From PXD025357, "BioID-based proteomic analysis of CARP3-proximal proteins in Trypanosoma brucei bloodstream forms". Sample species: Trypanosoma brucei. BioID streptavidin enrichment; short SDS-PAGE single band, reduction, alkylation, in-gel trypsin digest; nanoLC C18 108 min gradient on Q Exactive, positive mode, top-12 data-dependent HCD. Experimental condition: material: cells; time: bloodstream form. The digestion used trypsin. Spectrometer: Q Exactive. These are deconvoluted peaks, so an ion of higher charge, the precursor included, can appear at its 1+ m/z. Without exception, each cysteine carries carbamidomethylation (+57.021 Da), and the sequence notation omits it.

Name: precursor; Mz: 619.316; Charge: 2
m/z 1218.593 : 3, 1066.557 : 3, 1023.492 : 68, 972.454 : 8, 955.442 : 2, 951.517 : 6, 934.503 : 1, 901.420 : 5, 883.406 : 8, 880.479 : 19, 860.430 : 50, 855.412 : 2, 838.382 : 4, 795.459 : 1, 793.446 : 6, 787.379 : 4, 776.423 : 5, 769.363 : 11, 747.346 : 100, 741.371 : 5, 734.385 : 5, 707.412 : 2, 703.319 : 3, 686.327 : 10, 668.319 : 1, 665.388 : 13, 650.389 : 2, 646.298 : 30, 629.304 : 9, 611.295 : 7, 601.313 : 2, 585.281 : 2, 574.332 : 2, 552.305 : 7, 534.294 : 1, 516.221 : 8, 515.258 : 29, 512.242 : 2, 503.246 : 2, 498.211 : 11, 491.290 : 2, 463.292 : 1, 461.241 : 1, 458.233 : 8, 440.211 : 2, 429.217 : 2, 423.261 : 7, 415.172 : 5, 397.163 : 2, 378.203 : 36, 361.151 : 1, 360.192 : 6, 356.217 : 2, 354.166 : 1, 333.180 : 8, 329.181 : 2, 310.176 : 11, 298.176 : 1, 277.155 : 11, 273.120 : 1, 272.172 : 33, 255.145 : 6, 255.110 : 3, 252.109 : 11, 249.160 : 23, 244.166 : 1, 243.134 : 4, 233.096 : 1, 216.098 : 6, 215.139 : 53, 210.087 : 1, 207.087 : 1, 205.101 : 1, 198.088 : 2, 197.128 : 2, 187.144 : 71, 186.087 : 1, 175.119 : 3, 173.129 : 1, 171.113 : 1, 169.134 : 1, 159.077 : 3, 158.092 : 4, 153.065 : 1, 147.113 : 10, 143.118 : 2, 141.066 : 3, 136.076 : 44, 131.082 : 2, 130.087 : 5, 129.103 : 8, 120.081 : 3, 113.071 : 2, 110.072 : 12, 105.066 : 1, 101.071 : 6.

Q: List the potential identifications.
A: TLYITMGGEPR - high

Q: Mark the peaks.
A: 747.346 -> y7, 187.144 -> a2, 1023.492 -> y9, 215.139 -> b2, 860.430 -> y8, 136.076 -> immonium Y, 378.203 -> b3, 272.172 -> y2, 646.298 -> y6, 515.258 -> y5, 249.160 -> internal LY-CO, 277.155 -> internal LY, 458.233 -> y4, 360.192 -> b3-H2O, 255.145 -> y2-NH3, 158.092 -> y1-NH3, 175.119 -> y1, 503.246 -> y9-H2O²⁺, 491.290 -> b4, 197.128 -> b2-H2O, 205.101 -> internal TM-CO, 463.292 -> a4, 233.096 -> internal TM

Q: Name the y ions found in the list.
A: y1, y2, y4, y5, y6, y7, y8 and y9.

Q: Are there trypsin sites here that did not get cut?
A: No, none.

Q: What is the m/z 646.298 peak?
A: The ion observed at m/z 646.298 is y6. It represents the last 6 residues (MGGEPR), charge 1+.

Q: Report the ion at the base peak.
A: m/z 747.346 represents y7, namely the last 7 residues (TMGGEPR), charge 1+.